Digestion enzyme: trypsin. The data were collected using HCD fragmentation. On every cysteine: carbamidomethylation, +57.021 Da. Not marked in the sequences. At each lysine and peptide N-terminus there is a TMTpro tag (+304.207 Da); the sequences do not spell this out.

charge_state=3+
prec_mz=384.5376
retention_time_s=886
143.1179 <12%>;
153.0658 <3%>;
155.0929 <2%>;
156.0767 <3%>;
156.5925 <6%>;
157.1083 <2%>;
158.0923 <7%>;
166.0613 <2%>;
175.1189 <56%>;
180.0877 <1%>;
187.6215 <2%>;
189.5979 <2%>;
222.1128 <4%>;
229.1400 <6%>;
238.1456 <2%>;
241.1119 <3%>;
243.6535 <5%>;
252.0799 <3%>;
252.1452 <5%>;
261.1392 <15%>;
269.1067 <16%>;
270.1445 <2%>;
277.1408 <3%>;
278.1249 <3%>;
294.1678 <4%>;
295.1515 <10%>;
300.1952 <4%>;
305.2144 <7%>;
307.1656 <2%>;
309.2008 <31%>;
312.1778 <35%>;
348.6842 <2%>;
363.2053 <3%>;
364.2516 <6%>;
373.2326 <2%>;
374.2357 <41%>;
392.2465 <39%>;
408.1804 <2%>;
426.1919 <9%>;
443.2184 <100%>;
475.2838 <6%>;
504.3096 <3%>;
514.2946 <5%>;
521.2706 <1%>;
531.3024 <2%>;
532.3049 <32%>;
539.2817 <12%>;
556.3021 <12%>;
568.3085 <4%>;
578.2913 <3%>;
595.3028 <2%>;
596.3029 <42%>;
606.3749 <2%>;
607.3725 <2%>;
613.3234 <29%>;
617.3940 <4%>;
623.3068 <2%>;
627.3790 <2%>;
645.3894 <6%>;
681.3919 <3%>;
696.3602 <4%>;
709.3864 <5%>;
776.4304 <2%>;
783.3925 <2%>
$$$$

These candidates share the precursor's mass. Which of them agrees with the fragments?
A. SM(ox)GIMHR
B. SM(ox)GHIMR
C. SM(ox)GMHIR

A = SM(ox)GIMHR.

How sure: 0.99
Fragment annotation: [(175.1189, "y1"), (312.1778, "y2"), (156.5925, "y2 2+"), (443.2184, "y3"), (222.1128, "y3 2+"), (556.3021, "y4"), (613.3234, "y5"), (307.1656, "y5 2+"), (392.2465, "b1"), (539.2817, "b2"), (596.3029, "b3"), (709.3864, "b4"), (157.1083, "y1-H2O"), (158.0923, "y1-NH3"), (294.1678, "y2-H2O"), (295.1515, "y2-NH3"), (426.1919, "y3-NH3"), (270.1445, "y4-NH3 2+"), (696.3602, "y6-CH4SO"), (475.2838, "b2-CH4SO"), (521.2706, "b2-H2O"), (532.3049, "b3-CH4SO"), (578.2913, "b3-H2O"), (645.3894, "b4-CH4SO"), (776.4304, "b5-CH4SO"), (364.2516, "a1"), (568.3085, "a3"), (681.3919, "a4"), (363.2053, "precursor-CH4SO 3+"), (241.1119, "MH-CO internal"), (269.1067, "MH internal"), (305.2144, "tag ion")]